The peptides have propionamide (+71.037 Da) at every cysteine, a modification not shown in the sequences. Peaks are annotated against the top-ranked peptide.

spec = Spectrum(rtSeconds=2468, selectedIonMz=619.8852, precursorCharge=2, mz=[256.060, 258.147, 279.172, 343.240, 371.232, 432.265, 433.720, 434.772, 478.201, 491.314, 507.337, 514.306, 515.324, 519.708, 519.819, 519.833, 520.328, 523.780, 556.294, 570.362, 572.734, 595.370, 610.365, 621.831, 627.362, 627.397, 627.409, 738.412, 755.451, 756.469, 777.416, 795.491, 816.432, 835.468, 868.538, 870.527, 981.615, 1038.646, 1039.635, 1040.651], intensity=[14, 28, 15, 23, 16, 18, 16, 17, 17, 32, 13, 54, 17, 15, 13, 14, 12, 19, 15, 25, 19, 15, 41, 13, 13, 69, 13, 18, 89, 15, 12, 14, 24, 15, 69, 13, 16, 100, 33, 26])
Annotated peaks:
m/z 1038.65: y9
m/z 755.45: y6
m/z 627.40: y5
m/z 868.54: y7
m/z 514.31: y4
m/z 610.37: y5-NH3
m/z 491.31: y8++
m/z 258.15: b3
m/z 738.41: y6-NH3
m/z 434.77: y7++
m/z 371.23: b4
m/z 981.62: y8
m/z 519.82: y9++
Interpretation: TVGLIQLNRPK 0.99
Modified residues: none | Chemical formula: C55H99N17O15 | Monoisotopic mass: 1237.7507 Da | Mass error: +4.2 ppm | Explained intensity: 55% | Backbone bonds with an ion: 6 of 10 | From protein: Enoyl-CoA hydratase, mitochondrial (ECHS1, P30084) | Peptide ends: one end was not made by the enzyme | Order not fixed by the main ion series: T1-V2, N8-K11

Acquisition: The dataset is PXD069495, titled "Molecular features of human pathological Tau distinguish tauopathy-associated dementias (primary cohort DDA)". Organism: Homo sapiens. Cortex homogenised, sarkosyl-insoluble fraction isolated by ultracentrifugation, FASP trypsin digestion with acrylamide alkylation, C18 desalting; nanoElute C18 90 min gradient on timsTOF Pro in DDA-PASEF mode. Conditions of this sample: material: cerebral cortex; clinical group: chronic traumatic encephalopathy; extract: sarkosyl-insoluble fraction. Proteolysis was carried out with trypsin. Instrument for these spectra: timsTOF Pro.